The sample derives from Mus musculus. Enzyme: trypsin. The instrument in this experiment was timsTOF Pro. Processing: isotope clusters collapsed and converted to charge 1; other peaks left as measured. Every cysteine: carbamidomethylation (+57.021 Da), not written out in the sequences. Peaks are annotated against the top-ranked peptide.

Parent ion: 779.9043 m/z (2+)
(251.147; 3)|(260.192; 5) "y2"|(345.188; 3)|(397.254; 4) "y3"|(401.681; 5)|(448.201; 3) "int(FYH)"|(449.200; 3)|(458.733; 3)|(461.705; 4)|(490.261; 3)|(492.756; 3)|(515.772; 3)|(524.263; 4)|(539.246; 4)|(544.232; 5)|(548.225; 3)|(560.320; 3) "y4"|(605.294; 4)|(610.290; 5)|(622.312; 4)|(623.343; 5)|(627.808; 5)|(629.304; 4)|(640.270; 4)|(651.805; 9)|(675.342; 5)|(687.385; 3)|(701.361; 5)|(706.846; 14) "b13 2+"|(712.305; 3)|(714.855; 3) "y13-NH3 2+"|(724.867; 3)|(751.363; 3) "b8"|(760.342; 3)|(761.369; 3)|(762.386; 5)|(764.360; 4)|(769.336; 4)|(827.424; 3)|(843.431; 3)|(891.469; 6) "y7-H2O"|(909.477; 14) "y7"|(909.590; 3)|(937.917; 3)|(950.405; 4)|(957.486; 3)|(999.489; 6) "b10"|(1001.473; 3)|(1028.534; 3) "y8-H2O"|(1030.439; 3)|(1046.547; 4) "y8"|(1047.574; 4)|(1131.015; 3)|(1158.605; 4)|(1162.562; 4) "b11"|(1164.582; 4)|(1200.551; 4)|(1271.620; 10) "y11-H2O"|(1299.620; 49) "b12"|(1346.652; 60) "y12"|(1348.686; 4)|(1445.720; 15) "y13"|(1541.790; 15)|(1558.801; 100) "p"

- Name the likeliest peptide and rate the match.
  IVGGGEHTTFYHLK
Estimated probability: 99%
Alternatives: none

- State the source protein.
  ADAM4b (Q6IMH8), residues 588 to 601 (other genes whose proteins hold it: 1).

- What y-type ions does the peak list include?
  y2, y3, y4, y7, y8, y12 and y13.